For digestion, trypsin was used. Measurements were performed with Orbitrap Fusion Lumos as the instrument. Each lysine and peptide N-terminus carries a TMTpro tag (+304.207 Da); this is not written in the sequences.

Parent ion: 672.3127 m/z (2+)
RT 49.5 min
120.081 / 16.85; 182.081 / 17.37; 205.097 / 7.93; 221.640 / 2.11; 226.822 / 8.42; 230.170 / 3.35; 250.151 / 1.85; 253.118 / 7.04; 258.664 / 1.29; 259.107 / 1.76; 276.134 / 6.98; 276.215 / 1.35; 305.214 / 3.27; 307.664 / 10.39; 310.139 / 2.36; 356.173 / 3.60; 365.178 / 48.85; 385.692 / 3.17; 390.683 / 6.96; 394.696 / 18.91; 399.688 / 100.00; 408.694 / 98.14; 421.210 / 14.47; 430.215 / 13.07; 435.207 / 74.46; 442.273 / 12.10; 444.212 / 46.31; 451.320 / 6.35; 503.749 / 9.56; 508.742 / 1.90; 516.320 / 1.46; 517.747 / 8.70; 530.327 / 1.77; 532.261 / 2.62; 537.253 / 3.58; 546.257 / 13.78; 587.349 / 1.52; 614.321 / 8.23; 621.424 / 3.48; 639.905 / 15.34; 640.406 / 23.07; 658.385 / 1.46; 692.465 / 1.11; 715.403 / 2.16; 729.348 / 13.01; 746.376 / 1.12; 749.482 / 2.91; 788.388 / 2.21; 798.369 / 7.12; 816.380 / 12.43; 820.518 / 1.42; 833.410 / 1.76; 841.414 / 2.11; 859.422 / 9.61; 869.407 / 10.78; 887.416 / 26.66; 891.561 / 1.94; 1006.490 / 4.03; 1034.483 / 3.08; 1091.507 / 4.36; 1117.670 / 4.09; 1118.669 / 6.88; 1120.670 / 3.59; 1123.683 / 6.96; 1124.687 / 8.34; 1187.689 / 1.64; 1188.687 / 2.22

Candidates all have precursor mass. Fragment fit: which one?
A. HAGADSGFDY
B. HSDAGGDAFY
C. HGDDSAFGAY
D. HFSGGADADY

C.

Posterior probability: 0.99
Peak labels: [(120.08, "Imm-F"), (182.08, "y1"), (205.10, "int(FG)"), (253.12, "y2"), (276.13, "int(AFG)"), (305.21, "cleaved tag"), (310.14, "y3"), (399.69, "b5-H2O++"), (408.69, "b5++"), (435.21, "b6-H2O++"), (442.27, "b1"), (444.21, "b6++"), (508.74, "b7-H2O++"), (517.75, "b7++"), (537.25, "b8-H2O++"), (546.26, "b8++"), (614.32, "b3"), (729.35, "b4"), (788.39, "a5"), (798.37, "b5-H2O"), (816.38, "b5"), (859.42, "a6"), (869.41, "b6-H2O"), (887.42, "b6"), (1006.49, "a7"), (1034.48, "b7"), (1091.51, "b8")]